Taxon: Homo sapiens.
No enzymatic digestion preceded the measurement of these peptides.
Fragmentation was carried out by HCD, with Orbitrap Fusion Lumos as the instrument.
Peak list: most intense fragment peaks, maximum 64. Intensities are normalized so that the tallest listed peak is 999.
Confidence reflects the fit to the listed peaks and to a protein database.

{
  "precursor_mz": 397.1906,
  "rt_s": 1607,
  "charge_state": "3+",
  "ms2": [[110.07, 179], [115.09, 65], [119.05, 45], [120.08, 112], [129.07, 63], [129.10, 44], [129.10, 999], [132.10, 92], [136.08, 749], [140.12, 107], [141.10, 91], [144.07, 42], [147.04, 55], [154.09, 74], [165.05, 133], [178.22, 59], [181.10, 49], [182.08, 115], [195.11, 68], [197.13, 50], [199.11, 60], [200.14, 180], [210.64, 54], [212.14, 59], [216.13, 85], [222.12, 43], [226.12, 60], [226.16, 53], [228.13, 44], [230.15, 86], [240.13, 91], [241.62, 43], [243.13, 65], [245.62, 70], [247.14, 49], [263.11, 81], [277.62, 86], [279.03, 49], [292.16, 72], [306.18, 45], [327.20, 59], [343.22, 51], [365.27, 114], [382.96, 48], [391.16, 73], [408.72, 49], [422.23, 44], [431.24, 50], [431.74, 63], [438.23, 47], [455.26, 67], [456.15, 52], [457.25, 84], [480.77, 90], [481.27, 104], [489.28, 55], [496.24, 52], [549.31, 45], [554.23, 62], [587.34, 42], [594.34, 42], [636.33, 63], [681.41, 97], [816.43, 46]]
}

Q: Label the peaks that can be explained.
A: 182.08 y(1) +Y, 438.23 y(3) +KQ, 636.33 y(5) +PT, 292.16 b(2) +YK, 554.23 b(4) +M(ox)D, 277.62 b(4)^2, 327.20 internal PTK, 391.16 internal KM(ox)D, 455.26 internal PTKQ, 136.08 imm Y

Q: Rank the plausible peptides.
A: YKM(ox)DPTKQY (prob. 98%)

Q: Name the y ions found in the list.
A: y1, y3 and y5.

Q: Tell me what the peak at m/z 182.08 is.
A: The ion y(1) gives the peak at m/z 182.08; it corresponds to the last residue (Y), charge 1+.

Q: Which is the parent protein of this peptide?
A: Unconventional myosin-Id (MYO1D, O94832), residues 885 to 893.

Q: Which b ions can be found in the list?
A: b2 and b4.